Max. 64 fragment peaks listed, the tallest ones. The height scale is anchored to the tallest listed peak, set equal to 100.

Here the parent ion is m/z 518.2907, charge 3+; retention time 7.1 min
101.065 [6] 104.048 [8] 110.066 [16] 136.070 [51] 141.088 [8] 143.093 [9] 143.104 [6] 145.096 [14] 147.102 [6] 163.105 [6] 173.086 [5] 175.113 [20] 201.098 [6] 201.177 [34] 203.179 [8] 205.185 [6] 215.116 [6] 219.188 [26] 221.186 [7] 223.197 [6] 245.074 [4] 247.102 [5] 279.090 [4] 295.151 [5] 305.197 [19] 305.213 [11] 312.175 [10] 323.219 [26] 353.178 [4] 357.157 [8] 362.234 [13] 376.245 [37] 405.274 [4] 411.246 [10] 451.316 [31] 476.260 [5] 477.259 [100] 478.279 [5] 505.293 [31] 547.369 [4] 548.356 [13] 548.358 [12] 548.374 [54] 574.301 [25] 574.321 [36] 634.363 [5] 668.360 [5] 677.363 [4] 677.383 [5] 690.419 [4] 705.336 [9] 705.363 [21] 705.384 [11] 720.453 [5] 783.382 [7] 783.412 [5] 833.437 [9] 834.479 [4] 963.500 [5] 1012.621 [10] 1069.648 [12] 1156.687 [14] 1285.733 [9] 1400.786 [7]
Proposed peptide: (+304.21)-GDPMQATPK(+304.21) (99%)
Modified residues: an iTRAQ 8-plex tag on the N-terminus and an iTRAQ 8-plex tag on K9; Chemical formula: C53[13C]14H113N17[15N]2O20S; Precursor error: -2.4 ppm; Explained intensity: 32%; Bonds covered: 7 of 8; Neutral mass: 1551.850 Da; Order taken from the database: A6-T7
Ions assigned:
305.213 → intact tag
357.157 → PMQ internal
362.234 → b1+
451.316 → y1+
477.259 → b2+
548.374 → y2+
574.321 → b3+
677.363 → a4+
705.363 → b4+
720.453 → y4+

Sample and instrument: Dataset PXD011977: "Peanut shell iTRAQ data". Source species: Arachis hypogaea. The proteins underwent trypsin digestion. Instrument of acquisition: TripleTOF 5600.